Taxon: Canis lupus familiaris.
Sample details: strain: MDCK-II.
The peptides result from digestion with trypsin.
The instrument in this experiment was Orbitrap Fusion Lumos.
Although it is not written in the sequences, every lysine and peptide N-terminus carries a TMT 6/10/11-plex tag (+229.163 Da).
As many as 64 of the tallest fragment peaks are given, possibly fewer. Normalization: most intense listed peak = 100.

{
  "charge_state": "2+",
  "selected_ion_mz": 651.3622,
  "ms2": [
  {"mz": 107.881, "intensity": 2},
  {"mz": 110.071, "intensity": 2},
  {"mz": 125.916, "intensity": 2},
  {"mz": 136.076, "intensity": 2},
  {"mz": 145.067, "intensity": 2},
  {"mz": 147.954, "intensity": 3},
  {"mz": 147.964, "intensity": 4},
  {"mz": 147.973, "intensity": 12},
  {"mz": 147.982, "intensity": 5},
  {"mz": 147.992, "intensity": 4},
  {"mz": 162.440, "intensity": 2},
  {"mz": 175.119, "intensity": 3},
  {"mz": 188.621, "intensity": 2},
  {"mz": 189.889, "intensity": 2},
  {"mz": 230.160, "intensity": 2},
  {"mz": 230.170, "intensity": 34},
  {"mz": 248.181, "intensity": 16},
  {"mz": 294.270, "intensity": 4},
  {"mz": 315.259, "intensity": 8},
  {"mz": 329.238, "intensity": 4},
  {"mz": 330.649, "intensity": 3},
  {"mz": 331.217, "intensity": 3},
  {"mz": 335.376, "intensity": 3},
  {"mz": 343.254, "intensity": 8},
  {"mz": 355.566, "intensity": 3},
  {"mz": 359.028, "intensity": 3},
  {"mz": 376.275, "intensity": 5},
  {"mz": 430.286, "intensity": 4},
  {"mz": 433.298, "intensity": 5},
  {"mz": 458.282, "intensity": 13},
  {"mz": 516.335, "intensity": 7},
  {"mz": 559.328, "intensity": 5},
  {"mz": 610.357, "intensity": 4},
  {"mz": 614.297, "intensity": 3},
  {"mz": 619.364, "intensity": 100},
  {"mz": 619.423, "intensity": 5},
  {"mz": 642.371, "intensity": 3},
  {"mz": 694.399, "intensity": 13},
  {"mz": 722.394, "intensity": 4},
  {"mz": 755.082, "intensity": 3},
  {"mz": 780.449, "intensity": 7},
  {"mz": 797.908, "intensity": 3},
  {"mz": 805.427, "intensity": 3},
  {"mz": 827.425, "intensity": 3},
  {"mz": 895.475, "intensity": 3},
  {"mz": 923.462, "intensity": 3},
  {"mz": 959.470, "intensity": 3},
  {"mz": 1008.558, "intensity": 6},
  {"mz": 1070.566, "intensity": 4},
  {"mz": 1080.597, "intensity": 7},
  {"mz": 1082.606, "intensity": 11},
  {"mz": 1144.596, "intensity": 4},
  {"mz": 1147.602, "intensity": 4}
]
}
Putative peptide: LDTYM(ox)GK - confident
Calculated monoisotopic mass: 1300.7103 Da
Precursor error: -0.3 ppm
Matched intensity: 60%
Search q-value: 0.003
Stretches of unproven order: none
Fragment assignments:
m/z 619.36: prec-CH4SO(2+)
m/z 230.17: intact tag
m/z 458.28: b2
m/z 694.40: a4
m/z 343.25: b1
m/z 315.26: a1
m/z 780.45: y5-CH4SO
m/z 516.34: y3-CH4SO
m/z 376.28: y1
m/z 433.30: y2
m/z 559.33: b3
m/z 430.29: a2
m/z 722.39: b4
m/z 895.48: y6-CH4SO
m/z 959.47: y6
m/z 805.43: b5-CH4SO
m/z 136.08: immonium Y